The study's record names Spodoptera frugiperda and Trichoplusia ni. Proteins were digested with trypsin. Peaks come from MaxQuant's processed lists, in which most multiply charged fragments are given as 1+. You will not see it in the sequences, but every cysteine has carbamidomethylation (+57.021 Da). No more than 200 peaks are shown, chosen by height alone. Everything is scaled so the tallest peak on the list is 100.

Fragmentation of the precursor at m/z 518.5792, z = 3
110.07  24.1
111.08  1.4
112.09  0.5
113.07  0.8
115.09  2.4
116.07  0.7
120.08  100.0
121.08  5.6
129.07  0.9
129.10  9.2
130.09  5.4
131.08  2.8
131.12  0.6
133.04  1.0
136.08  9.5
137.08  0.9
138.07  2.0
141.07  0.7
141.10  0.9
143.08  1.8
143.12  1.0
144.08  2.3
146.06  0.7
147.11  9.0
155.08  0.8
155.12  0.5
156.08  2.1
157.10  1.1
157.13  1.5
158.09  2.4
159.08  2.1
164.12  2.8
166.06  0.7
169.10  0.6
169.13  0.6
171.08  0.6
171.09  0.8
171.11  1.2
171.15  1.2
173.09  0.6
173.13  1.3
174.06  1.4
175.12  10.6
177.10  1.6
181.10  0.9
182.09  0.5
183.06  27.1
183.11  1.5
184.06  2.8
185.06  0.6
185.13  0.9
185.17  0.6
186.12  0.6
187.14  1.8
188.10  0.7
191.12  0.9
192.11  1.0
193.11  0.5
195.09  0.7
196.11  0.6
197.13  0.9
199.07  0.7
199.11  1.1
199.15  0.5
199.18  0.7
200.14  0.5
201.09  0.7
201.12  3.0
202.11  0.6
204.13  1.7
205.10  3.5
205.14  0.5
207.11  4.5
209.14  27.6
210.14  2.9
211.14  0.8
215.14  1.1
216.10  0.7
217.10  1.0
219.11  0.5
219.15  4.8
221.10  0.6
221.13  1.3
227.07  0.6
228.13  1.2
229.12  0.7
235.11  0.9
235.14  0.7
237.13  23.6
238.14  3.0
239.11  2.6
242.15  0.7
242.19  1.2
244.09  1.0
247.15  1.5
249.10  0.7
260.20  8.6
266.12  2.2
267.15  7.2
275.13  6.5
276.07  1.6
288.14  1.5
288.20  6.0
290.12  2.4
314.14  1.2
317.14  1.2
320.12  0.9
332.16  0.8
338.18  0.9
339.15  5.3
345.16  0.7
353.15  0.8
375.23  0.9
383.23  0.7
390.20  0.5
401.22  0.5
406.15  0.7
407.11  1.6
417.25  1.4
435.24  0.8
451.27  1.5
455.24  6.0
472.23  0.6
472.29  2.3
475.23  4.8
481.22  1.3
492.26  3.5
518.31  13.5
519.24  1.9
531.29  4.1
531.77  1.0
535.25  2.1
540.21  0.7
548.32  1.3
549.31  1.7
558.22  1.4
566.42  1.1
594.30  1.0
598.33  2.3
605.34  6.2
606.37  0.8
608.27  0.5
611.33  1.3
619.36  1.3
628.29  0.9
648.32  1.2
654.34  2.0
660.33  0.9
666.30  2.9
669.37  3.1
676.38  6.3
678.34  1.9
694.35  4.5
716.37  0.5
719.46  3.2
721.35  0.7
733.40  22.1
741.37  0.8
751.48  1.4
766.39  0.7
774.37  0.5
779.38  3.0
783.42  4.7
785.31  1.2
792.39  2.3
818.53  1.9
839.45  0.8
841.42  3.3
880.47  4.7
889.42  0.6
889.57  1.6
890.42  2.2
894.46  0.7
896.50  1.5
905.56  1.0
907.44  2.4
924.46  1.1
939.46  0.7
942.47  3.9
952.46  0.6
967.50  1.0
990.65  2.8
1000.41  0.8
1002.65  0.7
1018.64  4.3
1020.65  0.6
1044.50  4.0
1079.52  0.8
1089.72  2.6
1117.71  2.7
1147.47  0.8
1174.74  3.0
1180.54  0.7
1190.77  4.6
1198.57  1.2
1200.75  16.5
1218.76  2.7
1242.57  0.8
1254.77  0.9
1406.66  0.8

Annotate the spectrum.
| m/z | ion |
|---|---|
| 110.07 | Imm-H |
| 111.08 | Imm-H isotope |
| 120.08 | Imm-F |
| 121.08 | Imm-F isotope |
| 129.10 | y1-H2O |
| 130.09 | y1-NH3 |
| 133.04 | Imm-C(cam) |
| 147.11 | y1 |
| 242.19 | y2-H2O |
| 260.20 | y2 |
| 267.15 | a2 |
| 375.23 | y3 |
| 407.11 | int MCD |
| 481.22 | int NTHQ |
| 535.25 | y4 |
| 666.30 | y5 |
| 779.38 | y6 |
| 890.42 | y7-NH3 |
| 907.44 | y7 |
| 1044.50 | y8 |
| 1406.66 | y11 |

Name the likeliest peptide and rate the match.
FFNTHQLMCDLK, 0.99

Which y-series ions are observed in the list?
y1, y2, y3, y4, y5, y6, y7, y8 and y11.